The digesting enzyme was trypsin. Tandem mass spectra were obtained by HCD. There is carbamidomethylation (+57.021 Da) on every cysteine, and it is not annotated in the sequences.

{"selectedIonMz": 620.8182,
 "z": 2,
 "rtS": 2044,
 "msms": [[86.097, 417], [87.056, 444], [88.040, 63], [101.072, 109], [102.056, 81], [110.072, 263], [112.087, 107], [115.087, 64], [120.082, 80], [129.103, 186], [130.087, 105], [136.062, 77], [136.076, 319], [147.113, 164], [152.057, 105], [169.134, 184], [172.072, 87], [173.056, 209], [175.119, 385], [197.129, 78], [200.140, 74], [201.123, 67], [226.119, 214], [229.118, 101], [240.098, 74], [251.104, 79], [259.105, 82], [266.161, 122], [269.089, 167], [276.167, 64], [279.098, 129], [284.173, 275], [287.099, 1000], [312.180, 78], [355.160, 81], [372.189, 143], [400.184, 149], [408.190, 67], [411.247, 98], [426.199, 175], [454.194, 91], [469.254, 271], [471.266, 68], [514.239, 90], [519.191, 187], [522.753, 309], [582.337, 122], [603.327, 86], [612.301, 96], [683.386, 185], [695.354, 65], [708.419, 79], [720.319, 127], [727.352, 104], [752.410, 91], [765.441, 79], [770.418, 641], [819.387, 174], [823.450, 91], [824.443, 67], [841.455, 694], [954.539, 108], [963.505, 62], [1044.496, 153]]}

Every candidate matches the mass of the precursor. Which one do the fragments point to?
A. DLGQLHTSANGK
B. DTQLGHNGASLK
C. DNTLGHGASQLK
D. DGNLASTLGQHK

D fits best. Ion types: b and y; matched: 2 for A, 1 for B, 1 for C and 11 for D.

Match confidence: secure, 99%
Peaks accounted for:
287.099: b3
841.455: y8
770.418: y7
87.056: imm. N
86.097: imm. L/I
284.173: y2
469.254: y4
110.072: imm. H
173.056: b2
129.103: y1-H2O
683.386: y6
269.089: b3-H2O
147.113: y1
400.184: b4
372.189: a4
582.337: y5
266.161: y2-H2O
101.072: imm. Q
954.539: y9
130.087: y1-NH3
612.301: p-NH3^2+
454.194: b5-NH3
823.450: y8-H2O
752.410: y7-H2O
172.072: int. GN
259.105: a3
88.040: a1